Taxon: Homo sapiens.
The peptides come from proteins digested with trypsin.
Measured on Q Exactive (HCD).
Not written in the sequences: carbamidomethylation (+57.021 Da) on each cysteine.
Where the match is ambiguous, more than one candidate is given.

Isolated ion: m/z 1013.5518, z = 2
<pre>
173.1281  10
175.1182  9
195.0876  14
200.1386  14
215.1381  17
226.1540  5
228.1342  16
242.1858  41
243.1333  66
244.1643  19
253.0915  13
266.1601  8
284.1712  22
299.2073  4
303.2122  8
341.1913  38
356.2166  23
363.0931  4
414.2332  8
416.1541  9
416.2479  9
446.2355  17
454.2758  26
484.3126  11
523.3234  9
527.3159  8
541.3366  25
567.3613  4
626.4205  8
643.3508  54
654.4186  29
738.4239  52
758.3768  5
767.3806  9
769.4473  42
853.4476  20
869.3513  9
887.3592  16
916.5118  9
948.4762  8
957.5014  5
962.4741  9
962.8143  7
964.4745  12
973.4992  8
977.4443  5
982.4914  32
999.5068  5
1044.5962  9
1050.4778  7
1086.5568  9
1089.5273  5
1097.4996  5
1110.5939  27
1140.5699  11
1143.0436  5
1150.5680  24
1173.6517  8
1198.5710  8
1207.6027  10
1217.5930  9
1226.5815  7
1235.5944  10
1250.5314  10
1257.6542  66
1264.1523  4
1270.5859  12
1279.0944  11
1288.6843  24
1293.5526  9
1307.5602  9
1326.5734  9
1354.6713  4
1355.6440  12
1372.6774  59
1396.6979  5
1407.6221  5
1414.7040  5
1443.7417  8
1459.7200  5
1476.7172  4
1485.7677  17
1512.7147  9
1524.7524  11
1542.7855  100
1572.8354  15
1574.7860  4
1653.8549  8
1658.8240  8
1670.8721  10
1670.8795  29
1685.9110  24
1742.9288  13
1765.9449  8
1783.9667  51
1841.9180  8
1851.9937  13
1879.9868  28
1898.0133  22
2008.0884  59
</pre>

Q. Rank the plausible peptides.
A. IELKGIDFKEDGNILGHK
How sure: 0.99
Also possible: -

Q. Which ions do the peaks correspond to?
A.
ion	m/z
y14+	1542.79
y11+	1257.65
b2+	243.13
y12+	1372.68
y7+	738.42
y16+	1783.97
b7+	769.45
int(LK)	242.19
y3+	341.19
y9+	982.49
b6+	654.42
y15+	1670.88
b17+	1879.99
y10+	1110.59
y4+	454.28
b5+	541.34
b11+	1288.68
b15+	1685.91
b3+	356.22
y2+	284.17
y8+	853.45
a2+	215.14
y13+	1485.77
int(NI)	228.13
b14+	1572.84
int(NI-CO)	200.14
int(GH)	195.09
a17+	1851.99
b16+	1742.93
y12-NH3+	1355.64
y9-H2O+	964.47
b4+	484.31
b8+	916.51
b9+	1044.60
b5-H2O+	523.32
y15-NH3+	1653.85
b10+	1173.65
a6+	626.42
y16-H2O+	1765.94
y2-H2O+	266.16
int(KGID)	414.23
int(LKG)	299.21
y5+	567.36
y12-H2O+	1354.67

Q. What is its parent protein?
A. Green fluorescent protein (GFP, P42212, Aequorea victoria), residues 123 to 140.

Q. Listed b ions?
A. b2, b3, b4, b5, b6, b7, b8, b9, b10, b11, b14, b15, b16 and b17.